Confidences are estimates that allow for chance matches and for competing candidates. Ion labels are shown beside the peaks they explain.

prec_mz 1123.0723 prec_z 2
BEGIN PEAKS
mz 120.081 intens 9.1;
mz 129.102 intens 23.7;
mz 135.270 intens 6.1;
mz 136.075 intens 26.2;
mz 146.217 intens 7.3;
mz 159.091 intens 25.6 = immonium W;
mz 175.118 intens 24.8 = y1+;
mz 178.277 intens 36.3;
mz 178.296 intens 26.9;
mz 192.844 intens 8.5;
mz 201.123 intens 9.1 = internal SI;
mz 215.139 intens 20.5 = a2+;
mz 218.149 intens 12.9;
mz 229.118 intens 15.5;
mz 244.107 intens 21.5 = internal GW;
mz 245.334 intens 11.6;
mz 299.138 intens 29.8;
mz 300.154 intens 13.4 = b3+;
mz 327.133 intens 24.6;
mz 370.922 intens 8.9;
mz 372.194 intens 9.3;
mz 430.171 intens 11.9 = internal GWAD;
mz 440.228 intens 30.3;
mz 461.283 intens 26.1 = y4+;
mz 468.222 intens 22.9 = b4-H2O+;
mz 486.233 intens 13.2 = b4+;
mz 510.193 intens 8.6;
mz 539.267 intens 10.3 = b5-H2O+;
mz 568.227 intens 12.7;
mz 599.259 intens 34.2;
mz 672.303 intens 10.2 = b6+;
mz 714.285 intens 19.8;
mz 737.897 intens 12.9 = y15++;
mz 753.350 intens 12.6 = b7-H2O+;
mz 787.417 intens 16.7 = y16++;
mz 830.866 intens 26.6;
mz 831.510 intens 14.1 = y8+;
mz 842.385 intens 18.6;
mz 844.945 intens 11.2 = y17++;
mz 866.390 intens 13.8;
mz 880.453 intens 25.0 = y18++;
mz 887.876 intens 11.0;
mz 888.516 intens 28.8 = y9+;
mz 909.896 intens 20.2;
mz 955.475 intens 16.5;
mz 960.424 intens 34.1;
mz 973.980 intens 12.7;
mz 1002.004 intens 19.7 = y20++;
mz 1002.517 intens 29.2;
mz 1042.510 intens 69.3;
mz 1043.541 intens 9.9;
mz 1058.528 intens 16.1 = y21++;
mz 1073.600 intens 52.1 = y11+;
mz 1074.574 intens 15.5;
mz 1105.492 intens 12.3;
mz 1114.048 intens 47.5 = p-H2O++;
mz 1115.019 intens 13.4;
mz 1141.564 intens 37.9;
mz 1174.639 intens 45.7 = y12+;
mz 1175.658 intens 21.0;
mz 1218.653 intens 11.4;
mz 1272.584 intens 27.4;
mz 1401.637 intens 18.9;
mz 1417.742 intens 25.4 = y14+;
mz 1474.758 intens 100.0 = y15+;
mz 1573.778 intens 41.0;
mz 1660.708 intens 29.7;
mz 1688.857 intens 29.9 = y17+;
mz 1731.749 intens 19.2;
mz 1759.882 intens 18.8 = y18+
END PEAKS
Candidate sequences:
  EIGWADVGGWTGQGGSILGTKR, 0.99
Modifications: none
Elemental formula: C99H153N29O31
Calculated mass: 2244.1287 Da
Share of listed intensity explained: 44%
Cleavages seen: 14 of 21
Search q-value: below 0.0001
Protein: ATP-dependent 6-phosphofructokinase, platelet type (Pfkp, Q9WUA3)
Residues: 459-480
Organism: Mus musculus
Stretches of unproven order: G9-W10, G12-Q13, G15-L18, G19-K21

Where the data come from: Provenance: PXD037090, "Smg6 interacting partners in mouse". The biological source of the sample is Mus musculus. Recorded for this sample: material: chromatoid body from testis; genotype: control (Smg6 floxed, Ngn3-Cre negative); extract: DDX4 immunoprecipitation (chromatoid body isolation). The proteins were cleaved with trypsin. Fragmentation was carried out by HCD, with LTQ Orbitrap Elite as the instrument.